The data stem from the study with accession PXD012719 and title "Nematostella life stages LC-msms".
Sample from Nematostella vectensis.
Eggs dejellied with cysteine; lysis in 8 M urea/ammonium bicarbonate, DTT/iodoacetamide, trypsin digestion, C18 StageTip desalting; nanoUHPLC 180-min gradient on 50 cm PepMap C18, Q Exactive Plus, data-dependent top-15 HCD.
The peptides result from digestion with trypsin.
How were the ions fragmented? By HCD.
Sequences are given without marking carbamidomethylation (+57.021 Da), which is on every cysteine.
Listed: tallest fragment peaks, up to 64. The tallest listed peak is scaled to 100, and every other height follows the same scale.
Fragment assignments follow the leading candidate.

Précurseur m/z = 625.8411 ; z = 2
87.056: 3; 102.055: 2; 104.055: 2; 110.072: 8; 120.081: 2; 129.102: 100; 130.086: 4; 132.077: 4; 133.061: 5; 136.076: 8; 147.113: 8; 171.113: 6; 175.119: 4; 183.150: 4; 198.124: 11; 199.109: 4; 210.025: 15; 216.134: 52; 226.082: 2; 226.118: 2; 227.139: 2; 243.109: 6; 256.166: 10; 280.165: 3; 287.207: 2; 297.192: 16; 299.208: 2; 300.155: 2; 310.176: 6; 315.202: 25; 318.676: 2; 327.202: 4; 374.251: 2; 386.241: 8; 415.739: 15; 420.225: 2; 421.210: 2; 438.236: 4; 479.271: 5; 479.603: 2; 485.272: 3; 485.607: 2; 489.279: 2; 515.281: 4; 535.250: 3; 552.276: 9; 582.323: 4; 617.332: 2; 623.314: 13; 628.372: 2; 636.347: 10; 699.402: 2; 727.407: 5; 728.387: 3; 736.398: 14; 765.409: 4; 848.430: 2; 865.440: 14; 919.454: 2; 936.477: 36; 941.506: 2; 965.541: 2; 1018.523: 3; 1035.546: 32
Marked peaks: 147.113 = y1+ +K; 310.176 = y2+ +Y; 438.236 = y3+ +Q; 552.276 = y4+ +N; 623.314 = y5+ +A; 736.398 = y6+ +L; 865.440 = y7+ +E; 936.477 = y8+ +A; 1035.546 = y9+ +V; 582.323 = y10++ +K; 216.134 = b2+ +SK; 315.202 = b3+ +V; 386.241 = b4+ +A; 515.281 = b5+ +E; 628.372 = b6+ +L; 699.402 = b7+ +A; 941.506 = b9+ +NQ; 129.102 = y1-H2O+; 130.086 = y1-NH3+; 420.225 = y3-H2O+; 421.210 = y3-NH3+; 535.250 = y4-NH3+; 919.454 = y8-NH3+; 1018.523 = y9-NH3+; 198.124 = b2-H2O+; 199.109 = b2-NH3+; 297.192 = b3-H2O+; 287.207 = a3+; 617.332 = precursor-NH3++; 171.113 = int. VA; 243.109 = int. NQ; 299.208 = int. KVA; 300.155 = int. VAE; 87.056 = N immonium; 102.055 = E immonium; 136.076 = Y immonium
Assignment: SKVAELANQYK [secure]
Theoretical neutral mass: 1249.6667 Da | Bonds covered: 10 of 10 | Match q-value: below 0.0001